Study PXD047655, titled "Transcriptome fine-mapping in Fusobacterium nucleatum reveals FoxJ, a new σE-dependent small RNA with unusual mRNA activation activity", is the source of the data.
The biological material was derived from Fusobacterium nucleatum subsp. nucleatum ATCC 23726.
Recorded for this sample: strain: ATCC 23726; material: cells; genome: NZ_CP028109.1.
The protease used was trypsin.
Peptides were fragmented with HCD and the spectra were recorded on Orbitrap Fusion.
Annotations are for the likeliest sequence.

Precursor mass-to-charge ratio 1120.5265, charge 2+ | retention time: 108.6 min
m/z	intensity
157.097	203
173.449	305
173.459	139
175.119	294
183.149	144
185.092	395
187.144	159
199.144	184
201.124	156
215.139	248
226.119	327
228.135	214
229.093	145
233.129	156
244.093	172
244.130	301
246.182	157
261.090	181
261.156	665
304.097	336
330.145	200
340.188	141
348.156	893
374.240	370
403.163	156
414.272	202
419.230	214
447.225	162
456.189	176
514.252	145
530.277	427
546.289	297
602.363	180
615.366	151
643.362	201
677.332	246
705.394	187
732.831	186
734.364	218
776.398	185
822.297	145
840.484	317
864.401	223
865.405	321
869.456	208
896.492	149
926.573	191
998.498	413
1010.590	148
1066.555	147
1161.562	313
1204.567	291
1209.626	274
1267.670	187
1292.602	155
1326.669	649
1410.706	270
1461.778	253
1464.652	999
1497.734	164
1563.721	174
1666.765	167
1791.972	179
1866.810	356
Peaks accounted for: 244.130 is y2-NH3; 261.090 is b2; 261.156 is y2; 304.097 is MGD internal; 340.188 is IPE internal; 374.240 is y3; 403.163 is MGDV internal; 530.277 is b4; 546.289 is y5; 615.366 is a5; 643.362 is b5; 677.332 is y6; 732.831 is b12²⁺; 776.398 is y7; 869.456 is b7; 998.498 is b8; 1161.562 is b9; 1292.602 is b10; 1464.652 is b12; 1563.721 is b13; 1866.810 is b16
Best hit: MEIRIPEEYMGDVMGDLNK - very strong, 99%
Modifications: none | Monoisotopic mass: 2239.0323 Da | Explained intensity: 39% | Bonds covered: 12 of 18 | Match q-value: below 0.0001